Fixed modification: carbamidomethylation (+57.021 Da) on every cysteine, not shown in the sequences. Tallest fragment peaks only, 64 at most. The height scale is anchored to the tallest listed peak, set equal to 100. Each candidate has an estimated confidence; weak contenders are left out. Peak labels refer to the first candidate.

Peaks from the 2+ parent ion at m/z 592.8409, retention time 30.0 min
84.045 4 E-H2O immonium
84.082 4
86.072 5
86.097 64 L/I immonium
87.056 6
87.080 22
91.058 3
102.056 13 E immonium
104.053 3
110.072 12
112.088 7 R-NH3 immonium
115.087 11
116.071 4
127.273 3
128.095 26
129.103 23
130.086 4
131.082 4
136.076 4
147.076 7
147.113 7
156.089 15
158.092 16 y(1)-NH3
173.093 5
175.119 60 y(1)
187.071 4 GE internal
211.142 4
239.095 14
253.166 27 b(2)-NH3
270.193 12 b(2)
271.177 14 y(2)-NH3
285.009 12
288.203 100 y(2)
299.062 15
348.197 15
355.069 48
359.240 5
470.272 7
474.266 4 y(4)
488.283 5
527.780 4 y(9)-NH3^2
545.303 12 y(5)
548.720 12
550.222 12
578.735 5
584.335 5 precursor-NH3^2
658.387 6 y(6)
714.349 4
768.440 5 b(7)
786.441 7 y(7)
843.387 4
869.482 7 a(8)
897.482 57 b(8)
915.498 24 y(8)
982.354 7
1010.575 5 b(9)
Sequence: LREQLAGELR
Estimated confidence: confident, 99%
Calculated mass: 1183.6673 Da; Precursor mass error: -0.1 ppm; Protein: Aromatic-amino-acid aminotransferase (tyrB, P95468); Location: 318-327; Species: Paracoccus denitrificans; Residues whose order the peaks leave open: L1-R2

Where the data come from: The sample was taken from Paracoccus denitrificans PD1222. Conditions of this sample: strain: PD1222; material: cells; time: mid-exponential phase; extract: SDS lysate, tryptic peptides (SP3). Enzyme: trypsin. The data come from Q Exactive.